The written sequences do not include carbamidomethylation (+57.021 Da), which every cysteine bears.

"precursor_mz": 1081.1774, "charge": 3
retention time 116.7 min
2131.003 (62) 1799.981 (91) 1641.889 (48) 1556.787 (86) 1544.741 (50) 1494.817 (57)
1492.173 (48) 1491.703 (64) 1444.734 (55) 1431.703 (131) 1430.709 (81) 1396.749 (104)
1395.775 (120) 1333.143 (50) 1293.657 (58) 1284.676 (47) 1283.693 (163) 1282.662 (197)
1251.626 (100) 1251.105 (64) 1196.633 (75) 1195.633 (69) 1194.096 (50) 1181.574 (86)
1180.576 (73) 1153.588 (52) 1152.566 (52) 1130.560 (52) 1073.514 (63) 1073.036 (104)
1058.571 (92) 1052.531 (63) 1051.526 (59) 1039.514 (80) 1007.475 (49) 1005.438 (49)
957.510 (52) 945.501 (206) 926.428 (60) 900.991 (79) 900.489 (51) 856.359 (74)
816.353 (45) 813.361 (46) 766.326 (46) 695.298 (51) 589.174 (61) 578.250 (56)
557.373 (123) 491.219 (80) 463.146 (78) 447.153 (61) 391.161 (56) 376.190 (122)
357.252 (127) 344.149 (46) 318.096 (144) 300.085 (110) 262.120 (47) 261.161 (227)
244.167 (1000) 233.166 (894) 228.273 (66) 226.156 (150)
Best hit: FIDDSYDEDNDIGTFVISHIGSEDSLLPK (prob. 99%)
Mods: none
Calculated monoisotopic mass: 3240.4986 Da
Mass error: +3.6 ppm
Share of listed intensity explained: 61%
Cleavages seen: 16 of 28
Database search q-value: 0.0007
Neutral mass: 3240.510 Da
Ions assigned:
2131.003 (62) [n/a] 1799.981 (91) [y17+] 1641.889 (48) [y15+] 1556.787 (86) [n/a] 1544.741 (50) [n/a] 1494.817 (57) [y14+]
1492.173 (48) [n/a] 1491.703 (64) [n/a] 1444.734 (55) [n/a] 1431.703 (131) [n/a] 1430.709 (81) [n/a] 1396.749 (104) [n/a]
1395.775 (120) [y13+] 1333.143 (50) [n/a] 1293.657 (58) [n/a] 1284.676 (47) [n/a] 1283.693 (163) [n/a] 1282.662 (197) [y12+]
1251.626 (100) [n/a] 1251.105 (64) [y23++] 1196.633 (75) [y11+ isotope] 1195.633 (69) [y11+] 1194.096 (50) [n/a] 1181.574 (86) [n/a]
1180.576 (73) [n/a] 1153.588 (52) [n/a] 1152.566 (52) [n/a] 1130.560 (52) [n/a] 1073.514 (63) [n/a] 1073.036 (104) [n/a]
1058.571 (92) [y10+] 1052.531 (63) [n/a] 1051.526 (59) [n/a] 1039.514 (80) [n/a] 1007.475 (49) [n/a] 1005.438 (49) [n/a]
957.510 (52) [n/a] 945.501 (206) [y9+] 926.428 (60) [n/a] 900.991 (79) [y17++ isotope] 900.489 (51) [y17++] 856.359 (74) [n/a]
816.353 (45) [n/a] 813.361 (46) [n/a] 766.326 (46) [n/a] 695.298 (51) [n/a] 589.174 (61) [n/a] 578.250 (56) [b5+]
557.373 (123) [y5+] 491.219 (80) [b4+] 463.146 (78) [n/a] 447.153 (61) [n/a] 391.161 (56) [n/a] 376.190 (122) [b3+]
357.252 (127) [y3+] 344.149 (46) [int(IDD)] 318.096 (144) [int(DDS)] 300.085 (110) [int(DDS-H2O)] 262.120 (47) [n/a] 261.161 (227) [b2+]
244.167 (1000) [y2+] 233.166 (894) [a2+] 228.273 (66) [n/a] 226.156 (150) [y2-H2O+]

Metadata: The sample derives from Bombyx mori. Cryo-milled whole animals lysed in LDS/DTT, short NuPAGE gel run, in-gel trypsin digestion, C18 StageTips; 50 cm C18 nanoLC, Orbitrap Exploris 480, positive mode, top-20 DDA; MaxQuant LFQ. Sample conditions: material: whole animal; time: egg, freshly laid (white); stage: egg. Proteolysis was carried out with trypsin. Setup: Orbitrap Exploris 480, HCD.